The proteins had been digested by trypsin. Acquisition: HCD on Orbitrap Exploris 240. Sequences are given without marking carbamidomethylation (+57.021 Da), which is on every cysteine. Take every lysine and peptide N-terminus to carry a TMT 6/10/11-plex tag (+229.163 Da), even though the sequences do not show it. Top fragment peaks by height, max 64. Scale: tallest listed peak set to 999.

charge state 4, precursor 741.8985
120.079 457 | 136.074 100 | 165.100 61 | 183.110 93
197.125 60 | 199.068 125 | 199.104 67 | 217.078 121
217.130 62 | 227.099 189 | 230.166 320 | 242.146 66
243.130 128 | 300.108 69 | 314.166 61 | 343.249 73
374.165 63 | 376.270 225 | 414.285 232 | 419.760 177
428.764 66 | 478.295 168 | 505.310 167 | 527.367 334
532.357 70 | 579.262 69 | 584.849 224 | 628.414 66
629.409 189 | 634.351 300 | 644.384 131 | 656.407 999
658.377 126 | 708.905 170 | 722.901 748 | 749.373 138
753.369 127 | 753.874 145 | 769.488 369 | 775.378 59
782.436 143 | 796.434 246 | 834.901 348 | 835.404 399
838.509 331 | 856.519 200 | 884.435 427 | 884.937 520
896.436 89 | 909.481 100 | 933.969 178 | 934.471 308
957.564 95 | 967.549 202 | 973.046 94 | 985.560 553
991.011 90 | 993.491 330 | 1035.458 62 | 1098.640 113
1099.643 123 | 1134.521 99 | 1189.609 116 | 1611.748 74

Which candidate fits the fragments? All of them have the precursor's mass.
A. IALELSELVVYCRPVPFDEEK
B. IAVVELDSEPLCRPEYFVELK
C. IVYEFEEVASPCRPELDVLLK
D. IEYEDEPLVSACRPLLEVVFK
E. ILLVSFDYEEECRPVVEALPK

Answer: A (IALELSELVVYCRPVPFDEEK). In terms of matched b and y ions, the counts are 17 for A, 3 for B, 3 for C, 3 for D and 3 for E.

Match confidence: 0.99
Annotated peaks: {"imm. F": 120.079, "imm. Y": 136.074, "int PV": 197.125, "int SE-H2O": 199.068, "int SE": 217.078, "intact tag": 230.166, "int LE": 243.130, "int ALE": 314.166, "b1": 343.249, "y1": 376.270, "b2": 414.285, "y2": 505.310, "b3": 527.367, "int VYCR": 579.262, "a4": 628.414, "y3": 634.351, "b4": 656.407, "y4": 749.373, "y10²⁺": 753.369, "y10²⁺ isotope": 753.874, "b5": 769.488, "y11²⁺": 834.901, "y11²⁺ isotope": 835.404, "b6-H2O": 838.509, "b6": 856.519, "y12²⁺": 884.435, "y12²⁺ isotope": 884.937, "y5": 896.436, "y13²⁺": 933.969, "y13²⁺ isotope": 934.471, "a7": 957.564, "b7-H2O": 967.549, "b7": 985.560, "y6": 993.491, "b8": 1098.640, "b8 isotope": 1099.643, "y8": 1189.609}